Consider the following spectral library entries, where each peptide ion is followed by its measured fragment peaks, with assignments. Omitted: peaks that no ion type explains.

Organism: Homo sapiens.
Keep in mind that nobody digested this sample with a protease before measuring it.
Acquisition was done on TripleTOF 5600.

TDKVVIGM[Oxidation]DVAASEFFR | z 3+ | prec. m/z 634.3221
m/z 175.120 (6) "y1"
m/z 305.157 (8) "y2-17"
m/z 320.095 (8) "internal-GM[Oxidation]D"
m/z 327.162 (6) "b3-18"
m/z 426.233 (10) "b4-18"
m/z 433.175 (8) "internal-IGM[Oxidation]D"
m/z 444.237 (14) "b4"
m/z 469.253 (6) "y3"
m/z 488.240 (16) "b9^2"
m/z 515.312 (6) "a5"
m/z 537.778 (9) "b10^2"
m/z 543.308 (19) "b5"
m/z 598.289 (13) "y4"
m/z 638.389 (6) "b6-18"
m/z 656.400 (22) "b6"
m/z 685.327 (19) "y5"
m/z 713.421 (7) "b7"
m/z 756.370 (31) "y6"
m/z 827.408 (100) "y7"
m/z 926.502 (6) "y8"
m/z 975.481 (8) "b9"
m/z 1041.503 (10) "y9"
m/z 1081.588 (6) "b11-64"
m/z 1145.570 (6) "b11"
Probability correct: 0.99

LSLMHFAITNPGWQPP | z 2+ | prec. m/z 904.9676
m/z 116.067 (22) "y1"
m/z 159.091 (22) "imm(W)"
m/z 213.124 (100) "y2"
m/z 269.119 (10) "internal-NPG"
m/z 323.167 (26) "y3-18"
m/z 469.219 (20) "internal-SLMH"
m/z 582.308 (10) "b5"
m/z 701.380 (14) "a6"
m/z 711.372 (10) "b6-18"
m/z 729.378 (14) "b6"
m/z 800.409 (23) "b7"
m/z 913.488 (18) "b8"
m/z 996.538 (25) "b9-18"
m/z 1014.564 (16) "b9"
m/z 1110.561 (11) "b10-18"
m/z 1128.581 (33) "b10"
m/z 1282.643 (12) "b12"
m/z 1468.720 (13) "b13"
Probability correct: 0.99

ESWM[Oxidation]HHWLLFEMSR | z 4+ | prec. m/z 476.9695
m/z 102.055 (14) "a1"
m/z 120.079 (63) "imm(F)"
m/z 159.090 (25) "imm(W)"
m/z 175.116 (11) "y1"
m/z 245.121 (9) "y2-17"
m/z 262.148 (61) "y2"
m/z 393.194 (100) "y3"
m/z 496.696 (8) "b7-18^2"
m/z 504.220 (40) "y4-18"
m/z 505.696 (7) "b7^2"
m/z 522.237 (48) "y4"
m/z 651.299 (8) "y5-18"
m/z 669.307 (21) "y5"
m/z 683.300 (7) "b10-18^2"
m/z 692.326 (37) "b10^2"
m/z 756.854 (17) "b11^2"
m/z 806.309 (11) "b6-18"
m/z 824.314 (7) "b6"
m/z 992.402 (10) "b7-18"
m/z 1010.381 (12) "b7"
m/z 1105.472 (48) "b8-18"
m/z 1123.491 (40) "b8"
m/z 1218.550 (49) "b9-18"
m/z 1236.570 (84) "b9"
m/z 1337.647 (12) "y10-18"
m/z 1355.666 (8) "y10"
m/z 1365.617 (12) "b10-18"
m/z 1383.608 (32) "b10"
m/z 1494.682 (12) "b11-18"
m/z 1512.674 (18) "b11"
Probability correct: 0.98

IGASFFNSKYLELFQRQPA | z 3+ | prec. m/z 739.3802
m/z 379.206 (29) "internal-SKY"
m/z 406.206 (25) "internal-YLE"
m/z 493.254 (25) "internal-NSKY"
m/z 518.270 (26) "internal-ELFQ"
m/z 746.406 (38) "y6"
m/z 859.494 (73) "y7"
m/z 944.491 (45) "y15^2"
m/z 988.524 (58) "y8"
m/z 1101.619 (30) "y9"
m/z 1228.670 (24) "b11"
m/z 1264.691 (58) "y10"
m/z 1392.801 (32) "y11"
m/z 1479.797 (23) "y12"
m/z 1740.898 (54) "y14"
m/z 2029.071 (100) "y17-17"
m/z 2046.036 (41) "y17"
Probability correct: 0.90

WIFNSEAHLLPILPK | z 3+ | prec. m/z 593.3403
m/z 110.072 (18) "imm(H)"
m/z 159.088 (31) "a1"
m/z 244.165 (89) "y2"
m/z 272.175 (100) "a2"
m/z 300.169 (18) "b2"
m/z 451.228 (28) "internal-EAHL"
m/z 453.306 (14) "y4-17"
m/z 567.381 (43) "y5"
m/z 587.676 (15) "precursor-17^3"
m/z 739.924 (86) "y13^2"
m/z 793.554 (28) "y7"
m/z 930.627 (15) "y8"
m/z 967.436 (16) "b8-18"
m/z 1217.739 (19) "y11"
m/z 1331.757 (23) "y12"
m/z 1478.858 (64) "y13"
m/z 1591.903 (48) "y14"
Probability correct: 0.99

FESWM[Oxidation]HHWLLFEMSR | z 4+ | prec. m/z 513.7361
m/z 110.072 (7) "imm(H)"
m/z 120.080 (71) "imm(F)"
m/z 159.089 (22) "imm(W)"
m/z 175.118 (12) "y1"
m/z 245.121 (12) "y2-17"
m/z 249.121 (39) "a2"
m/z 262.151 (33) "y2"
m/z 275.126 (4) "internal-HH"
m/z 277.116 (29) "b2"
m/z 375.180 (6) "y3-18"
m/z 393.190 (100) "y3"
m/z 504.221 (31) "y4-18"
m/z 522.235 (81) "y4"
m/z 579.243 (14) "b8^2"
m/z 651.282 (7) "y5-18"
m/z 669.305 (69) "y5"
m/z 782.390 (6) "y6"
m/z 971.372 (17) "b7"
m/z 1242.546 (26) "a9"
m/z 1252.536 (5) "b9-18"
m/z 1270.541 (70) "b9"
m/z 1355.646 (20) "a10"
m/z 1355.672 (6) "y10"
m/z 1383.619 (86) "b10"
m/z 1502.704 (11) "y11"
m/z 1530.708 (26) "b11"
m/z 1659.743 (34) "b12"
Probability correct: 0.95